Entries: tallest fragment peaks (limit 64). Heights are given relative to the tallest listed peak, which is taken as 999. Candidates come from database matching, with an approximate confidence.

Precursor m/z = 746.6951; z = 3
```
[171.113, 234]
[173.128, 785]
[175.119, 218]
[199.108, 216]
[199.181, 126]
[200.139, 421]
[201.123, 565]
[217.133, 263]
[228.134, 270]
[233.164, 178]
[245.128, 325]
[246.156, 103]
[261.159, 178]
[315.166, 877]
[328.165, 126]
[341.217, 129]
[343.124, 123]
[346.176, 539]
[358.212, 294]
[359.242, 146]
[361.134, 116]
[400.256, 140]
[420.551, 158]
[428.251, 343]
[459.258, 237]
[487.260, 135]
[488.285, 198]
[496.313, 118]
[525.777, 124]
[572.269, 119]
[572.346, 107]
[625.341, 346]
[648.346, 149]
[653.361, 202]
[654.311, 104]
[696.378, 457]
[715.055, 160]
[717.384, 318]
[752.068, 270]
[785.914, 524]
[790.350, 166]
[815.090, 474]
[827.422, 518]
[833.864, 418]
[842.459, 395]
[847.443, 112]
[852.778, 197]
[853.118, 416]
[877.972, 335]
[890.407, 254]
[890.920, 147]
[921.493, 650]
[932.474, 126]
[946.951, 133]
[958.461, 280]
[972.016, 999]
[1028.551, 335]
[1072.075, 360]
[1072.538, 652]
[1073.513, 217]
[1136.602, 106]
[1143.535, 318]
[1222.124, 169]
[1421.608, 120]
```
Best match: TPFLLSGTDYANMMAHELAR
Confidence in the match: very high, 99%
Modifications: none
Molecular formula: C98H152N26O30S2
Calculated mass: 2237.0609 Da
Error: +1.1 ppm
Share of listed intensity explained: 32%
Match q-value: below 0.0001
Protein: acetyl-CoA C-acyltransferase (LOC103511957, A0A1S3D5P3)
Location: 57-76
Precursor neutral mass: 2237.063 Da
Order not shown by the fragments: T1-P2, G7-T8, A11-N12
Peak identities: a2+ (171.113); y1+ (175.119); b2+ (199.108); y2+ (246.156); b3-H2O+ (328.165); b3+ (346.176); PFL internal (358.212); y3+ (359.242); SGTD internal (361.134); b4+ (459.258); y4+ (488.285); y10++ (572.269); b5+ (572.346); y5+ (625.341); y6+ (696.378); y14++ (790.350); y7+ (827.422); y15++ (833.864); y16++ (890.407); b9+ (932.474); y17++ (946.951); y8+ (958.461); y10+ (1143.535); y12+ (1421.608)

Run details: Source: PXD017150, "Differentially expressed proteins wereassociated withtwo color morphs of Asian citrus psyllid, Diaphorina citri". The sample derives from Diaphorina citri. Enzyme used for proteolysis: trypsin. Instrument used: Q Exactive.